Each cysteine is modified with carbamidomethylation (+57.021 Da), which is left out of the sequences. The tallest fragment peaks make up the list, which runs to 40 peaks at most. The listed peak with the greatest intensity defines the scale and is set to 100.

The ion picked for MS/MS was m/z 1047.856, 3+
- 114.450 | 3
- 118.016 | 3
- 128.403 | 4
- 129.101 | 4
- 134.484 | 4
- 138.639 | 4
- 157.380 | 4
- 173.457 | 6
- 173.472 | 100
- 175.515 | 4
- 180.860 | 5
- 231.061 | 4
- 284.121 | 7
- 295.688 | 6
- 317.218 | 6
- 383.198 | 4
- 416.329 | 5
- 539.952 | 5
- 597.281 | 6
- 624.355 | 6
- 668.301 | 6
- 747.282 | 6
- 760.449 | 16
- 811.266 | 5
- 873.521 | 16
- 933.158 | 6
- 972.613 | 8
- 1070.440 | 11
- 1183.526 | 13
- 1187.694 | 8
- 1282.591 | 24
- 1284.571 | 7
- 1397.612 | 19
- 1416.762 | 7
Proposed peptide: HSIQMACQNLVDPACTQSQVLSAATIVAK (highly likely)
Modified residues: only the fixed ones | Theoretical neutral mass: 3140.5417 Da | Neutral mass: 3140.546 Da
Fragment assignments: y1-H2O (129.101), int(DPA) (284.121), y3 (317.218), b5 (597.281), y8 (760.449), y9 (873.521), y10 (972.613), b9 (1070.440), b10 (1183.526), y12 (1187.694), b11 (1282.591), b12 (1397.612)

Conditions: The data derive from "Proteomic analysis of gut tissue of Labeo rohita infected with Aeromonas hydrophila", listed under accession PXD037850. Derived from Labeo rohita. Experimental condition: material: intestine tissue; treatment: vehicle (PBS injection); time: 48 hours post infection. Enzyme: trypsin. The fragmentation method was HCD, and the measurements were made on Orbitrap Fusion.